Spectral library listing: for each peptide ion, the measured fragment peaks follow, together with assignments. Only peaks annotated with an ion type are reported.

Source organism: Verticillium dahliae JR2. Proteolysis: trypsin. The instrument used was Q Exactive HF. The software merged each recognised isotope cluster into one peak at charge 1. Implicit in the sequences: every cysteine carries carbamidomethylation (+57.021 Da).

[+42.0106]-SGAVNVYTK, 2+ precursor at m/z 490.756
72.081	48	imm(V)
74.061	8	imm(T)
84.081	28	imm(K-NH3)
101.071	19	GA-CO internal
102.055	19	a1
129.066	12	GA internal
129.102	36	y1-H2O
130.050	15	b1
130.086	20	y1-NH3
136.076	30	imm(Y)
147.113	48	y1
169.061	100	b2-H2O
186.123	13	VN-CO internal
187.071	46	b2
214.118	36	VN internal
228.134	4	GAV internal
230.113	30	a3
230.150	9	y2-H2O
240.098	8	b3-H2O
248.160	42	y2
258.108	85	b3
265.116	11	YT internal
313.188	20	VNV internal
329.181	3	a4
342.175	3	GAVN internal
357.173	8	b4
377.180	10	NVY internal
393.211	8	y3-H2O
411.224	53	y3
478.229	7	NVYT internal
510.292	22	y4
606.325	2	y5-H2O
607.308	5	y5-NH3
624.335	73	y5
723.403	64	y6
794.438	3	y7
851.457	5	y8
Assignment confidence: 0.99

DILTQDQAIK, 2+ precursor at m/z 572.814
84.045	4	imm(Q-NH3)
84.081	6	imm(K-NH3)
86.097	40	imm(L/I)
88.040	1	a1
101.072	4	imm(Q)
129.103	8	y1-H2O
130.086	6	y1-NH3
147.113	11	y1
187.144	6	LT-CO internal
197.128	1	LT-H2O internal
201.123	100	a2
215.138	8	LT internal
229.118	39	b2
244.094	3	QD internal
260.198	3	y2
315.131	4	DQA internal
331.234	5	y3
342.203	4	b3
428.214	2	DQAI internal
442.266	3	y4-NH3
443.188	2	QDQA internal
459.294	6	y4
473.199	1	TQDQ internal
684.368	1	y6-H2O
685.350	4	y6-NH3
702.381	15	y6
803.426	37	y7
898.497	9	y8-H2O
916.511	27	y8
Assignment confidence: 0.99

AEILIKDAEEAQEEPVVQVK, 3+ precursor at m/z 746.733
169.134	7	PV-CO internal
173.092	13	a2
183.077	3	b2-H2O
197.129	7	PV internal
199.181	5	IL-CO internal
200.103	9	AQ internal
201.087	26	b2
227.176	6	IL internal
228.135	6	VQ internal
241.082	9	EE-H2O internal
246.182	6	y2
258.108	5	QE internal
259.092	6	EE internal
296.197	5	PVV internal
314.171	30	b3
329.146	3	EAQ internal
356.230	6	y3-H2O
357.213	9	y3-NH3
374.240	16	y3
387.150	3	QEE internal
399.261	4	a4
424.256	15	PVVQ internal
427.255	24	b4
473.308	19	y4
523.325	9	PVVQV internal
540.345	12	b5
572.381	5	y5
669.431	100	y6
780.466	7	y7-H2O
798.470	22	y7
854.503	6	b8
909.499	6	y8-H2O
927.517	30	y8
983.545	14	b9
1037.563	8	y9-H2O
1038.548	8	y9-NH3
1055.578	8	y9
1112.585	21	b10
1183.622	6	b11
1311.668	4	b12
1698.855	4	y15
Assignment confidence: 0.99